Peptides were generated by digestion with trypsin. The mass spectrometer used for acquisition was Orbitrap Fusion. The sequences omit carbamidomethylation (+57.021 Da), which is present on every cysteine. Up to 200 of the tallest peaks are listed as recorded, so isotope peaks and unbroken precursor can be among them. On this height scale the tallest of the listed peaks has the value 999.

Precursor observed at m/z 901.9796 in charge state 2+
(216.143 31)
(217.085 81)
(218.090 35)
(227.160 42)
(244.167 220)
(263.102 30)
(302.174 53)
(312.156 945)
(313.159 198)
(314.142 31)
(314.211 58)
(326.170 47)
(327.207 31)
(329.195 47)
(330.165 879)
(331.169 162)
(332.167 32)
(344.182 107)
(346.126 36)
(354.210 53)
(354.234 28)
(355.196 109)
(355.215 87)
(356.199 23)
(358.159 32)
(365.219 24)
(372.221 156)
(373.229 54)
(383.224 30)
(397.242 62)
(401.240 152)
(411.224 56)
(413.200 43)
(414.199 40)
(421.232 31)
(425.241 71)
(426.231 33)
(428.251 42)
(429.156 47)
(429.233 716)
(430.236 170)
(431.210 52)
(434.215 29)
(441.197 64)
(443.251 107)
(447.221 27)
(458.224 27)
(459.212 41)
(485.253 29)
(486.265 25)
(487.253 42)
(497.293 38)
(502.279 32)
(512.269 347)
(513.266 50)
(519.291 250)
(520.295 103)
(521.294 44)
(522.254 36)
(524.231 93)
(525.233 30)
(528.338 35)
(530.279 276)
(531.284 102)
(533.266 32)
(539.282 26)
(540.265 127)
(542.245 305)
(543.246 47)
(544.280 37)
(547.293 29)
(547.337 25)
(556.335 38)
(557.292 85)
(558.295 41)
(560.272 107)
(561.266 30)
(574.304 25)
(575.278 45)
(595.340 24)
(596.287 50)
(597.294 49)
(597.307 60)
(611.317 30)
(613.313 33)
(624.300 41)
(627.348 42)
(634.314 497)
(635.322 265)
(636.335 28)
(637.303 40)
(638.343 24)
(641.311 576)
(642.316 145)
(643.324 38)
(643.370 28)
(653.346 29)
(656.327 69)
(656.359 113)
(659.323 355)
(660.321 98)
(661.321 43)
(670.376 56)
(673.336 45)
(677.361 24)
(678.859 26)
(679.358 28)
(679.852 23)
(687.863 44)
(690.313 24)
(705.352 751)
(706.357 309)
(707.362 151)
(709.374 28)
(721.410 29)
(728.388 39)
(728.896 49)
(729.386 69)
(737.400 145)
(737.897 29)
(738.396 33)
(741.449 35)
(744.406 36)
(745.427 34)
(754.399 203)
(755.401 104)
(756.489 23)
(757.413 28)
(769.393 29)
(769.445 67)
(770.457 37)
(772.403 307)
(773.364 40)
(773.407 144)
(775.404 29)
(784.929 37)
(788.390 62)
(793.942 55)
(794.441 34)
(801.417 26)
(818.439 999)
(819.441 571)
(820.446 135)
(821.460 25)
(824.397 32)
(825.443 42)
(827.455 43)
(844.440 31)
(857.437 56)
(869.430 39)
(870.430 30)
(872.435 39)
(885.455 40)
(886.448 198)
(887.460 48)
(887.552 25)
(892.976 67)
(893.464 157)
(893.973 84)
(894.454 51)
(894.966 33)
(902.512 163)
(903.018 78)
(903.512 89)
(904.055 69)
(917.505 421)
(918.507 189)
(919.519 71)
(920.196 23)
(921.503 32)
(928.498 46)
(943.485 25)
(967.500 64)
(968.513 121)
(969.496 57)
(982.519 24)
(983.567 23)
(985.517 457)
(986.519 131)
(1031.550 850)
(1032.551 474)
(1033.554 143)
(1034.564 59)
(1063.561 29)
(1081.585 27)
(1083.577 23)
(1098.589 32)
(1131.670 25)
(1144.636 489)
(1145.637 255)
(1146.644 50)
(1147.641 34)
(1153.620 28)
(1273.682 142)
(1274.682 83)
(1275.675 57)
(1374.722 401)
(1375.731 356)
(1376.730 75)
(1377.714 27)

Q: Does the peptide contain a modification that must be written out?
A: No, none to report.

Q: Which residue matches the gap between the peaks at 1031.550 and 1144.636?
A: The distance between the peaks is 113.086, which fits the residue mass of leucine or isoleucine (L/I), 113.084.

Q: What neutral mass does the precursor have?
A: Taking the proton mass 1.00728 off the m/z and then multiplying by 2 gives 1801.945 Da.

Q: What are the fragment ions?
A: y2 +PK = 244.167, y3 +Q = 372.221, y4 +F = 519.291, y5 +D = 634.314, y6 +A = 705.352, y7 +L = 818.439, y8 +V = 917.505, y9 +N = 1031.550, y10 +L = 1144.636, y11 +E = 1273.682, y12 +T = 1374.722, y12^2+ = 687.863, y13^2+ +V = 737.400, y14^2+ +L = 793.942, b2 +DT = 217.085, b3 +L = 330.165, b4 +V = 429.233, b5 +T = 530.279, b6 +E = 659.323, b7 +L = 772.403, b8 +N = 886.448, b9 +V = 985.517, b10 +L = 1098.589, y3-H2O = 354.210, y3-NH3 = 355.196, y7-NH3 = 801.417, y12-H2O^2+ = 678.859, y12-NH3^2+ = 679.358, y13-H2O^2+ = 728.388, y14-H2O^2+ = 784.929, b3-H2O = 312.156, b4-H2O = 411.224, b5-H2O = 512.269, b6-H2O = 641.311, b7-H2O = 754.399, b8-NH3 = 869.430, b9-H2O = 967.500, b10-NH3 = 1081.585, a3 = 302.174, a4 = 401.240, precursor-H2O^2+ = 892.976, precursor-NH3^2+ = 893.464, internal DF = 263.102, internal TEL-H2O = 326.170, internal TEL = 344.182, internal LVTE = 443.251, internal LADF = 447.221, internal TELN = 458.224, b3-H2O M+1 = 313.159, b3 M+1 = 331.169, y3-NH3 M+1 = 356.199, b4 M+1 = 430.236, y4 M+1 = 520.295, y4 M+2 = 521.294, b5 M+1 = 531.284, y5 M+1 = 635.322, b6-H2O M+1 = 642.316, b6-H2O M+2 = 643.324, b6 M+1 = 660.321, b6 M+2 = 661.321, y6 M+1 = 706.357, y6 M+2 = 707.362, y13-H2O^2+ M+1 = 728.896, y13^2+ M+1 = 737.897, y13^2+ M+2 = 738.396, b7-H2O M+1 = 755.401, b7 M+1 = 773.407, y14^2+ M+1 = 794.441, y7 M+1 = 819.441, y7 M+2 = 820.446, b8-NH3 M+1 = 870.430, precursor-NH3^2+ M+1 = 893.973, y8 M+1 = 918.507, b9 M+1 = 986.519, y9 M+1 = 1032.551, y9 M+2 = 1033.554, y9 M+3 = 1034.564, y10 M+1 = 1145.637, y10 M+2 = 1146.644, y10 M+3 = 1147.641, y11 M+1 = 1274.682, y11 M+2 = 1275.675, y12 M+1 = 1375.731, y12 M+2 = 1376.730

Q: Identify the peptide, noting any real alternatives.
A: DTLVTELNVLADFQPK
How sure: 0.99

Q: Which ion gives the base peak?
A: Identity of m/z 818.439: y7 - the last 7 residues (LADFQPK), charge 1+.

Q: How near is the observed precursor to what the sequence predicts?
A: That is an error of -0.8 ppm, since the calculated m/z is 901.9804.